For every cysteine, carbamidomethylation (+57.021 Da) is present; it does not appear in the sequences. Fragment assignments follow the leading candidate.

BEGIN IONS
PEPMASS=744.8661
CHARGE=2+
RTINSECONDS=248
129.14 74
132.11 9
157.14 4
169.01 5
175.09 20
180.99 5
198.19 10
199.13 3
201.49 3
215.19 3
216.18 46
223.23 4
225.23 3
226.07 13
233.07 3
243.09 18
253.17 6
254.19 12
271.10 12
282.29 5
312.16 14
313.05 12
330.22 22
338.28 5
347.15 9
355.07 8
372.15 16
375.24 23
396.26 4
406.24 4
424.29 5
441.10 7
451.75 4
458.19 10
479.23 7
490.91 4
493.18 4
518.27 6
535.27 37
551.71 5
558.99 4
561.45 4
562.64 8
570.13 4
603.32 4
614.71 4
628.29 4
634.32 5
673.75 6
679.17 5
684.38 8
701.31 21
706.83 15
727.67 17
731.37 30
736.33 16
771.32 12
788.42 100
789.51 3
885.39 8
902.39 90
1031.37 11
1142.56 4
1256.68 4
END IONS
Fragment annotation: 157.14 y(1)-H2O+ | 175.09 y(1)+ | 198.19 b(2)-H2O+ | 216.18 b(2)+ | 271.10 y(2)-NH3+ | 312.16 b(3)-H2O+ | 330.22 b(3)+ | 375.24 y(3)+ | 441.10 b(4)-NH3+ | 451.75 y(8)++ | 458.19 b(4)+ | 518.27 y(4)-NH3+ | 535.27 y(4)+ | 570.13 b(5)-NH3+ | 628.29 y(11)-H2O++ | 634.32 y(5)+ | 684.38 b(6)-NH3+ | 701.31 b(6)+ | 731.37 y(6)+ | 771.32 y(7)-NH3+ | 788.42 y(7)+ | 789.51 y(7)+ isotope | 885.39 y(8)-NH3+ | 902.39 y(8)+ | 1031.37 y(9)+ | 1142.56 y(10)-NH3+
ID: SKNQENGPVCSLR (99%)
PTMs: only the fixed ones; Chemical formula: C59H101N21O22S; Theoretical neutral mass: 1487.7151 Da; Mass error: +1.7 ppm; Matched intensity: 60%; Bond coverage: 10 of 12; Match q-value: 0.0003; Measured neutral mass: 1487.718 Da

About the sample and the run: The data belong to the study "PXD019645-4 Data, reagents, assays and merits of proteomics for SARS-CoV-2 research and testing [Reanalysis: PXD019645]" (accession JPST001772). The digesting enzyme was trypsin. The data come from Orbitrap Fusion Lumos. Fragment m/z values are accurate only to about 0.5.